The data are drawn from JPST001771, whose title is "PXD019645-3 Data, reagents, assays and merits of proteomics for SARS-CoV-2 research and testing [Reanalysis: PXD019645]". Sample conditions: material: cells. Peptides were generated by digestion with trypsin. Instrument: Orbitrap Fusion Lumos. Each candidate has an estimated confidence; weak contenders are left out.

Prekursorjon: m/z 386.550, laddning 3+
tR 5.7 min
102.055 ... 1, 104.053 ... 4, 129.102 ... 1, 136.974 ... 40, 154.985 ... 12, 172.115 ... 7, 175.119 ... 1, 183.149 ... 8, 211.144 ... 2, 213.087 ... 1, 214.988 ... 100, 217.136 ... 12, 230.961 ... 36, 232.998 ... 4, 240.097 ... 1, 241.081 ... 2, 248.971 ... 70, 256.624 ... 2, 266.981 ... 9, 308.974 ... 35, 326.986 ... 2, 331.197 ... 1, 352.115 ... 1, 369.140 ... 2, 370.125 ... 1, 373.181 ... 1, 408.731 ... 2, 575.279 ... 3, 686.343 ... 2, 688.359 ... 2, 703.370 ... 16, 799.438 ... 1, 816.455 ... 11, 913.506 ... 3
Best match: MLPLSERPSK (probable, 90%)
Formula: C50H88N14O15S; Theoretical neutral mass: 1156.6274 Da; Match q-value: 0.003; Precursor neutral mass: 1156.628 Da; Order taken from the database: M1-L2, S5-R7, P8-K10
Matched peaks: E immonium (102.055), M immonium (104.053), y1-H2O (129.102), a2 (217.136), y3 (331.197), y7²⁺ (408.731), y6-NH3 (686.343), y6 (703.370), y7 (816.455), y8 (913.506)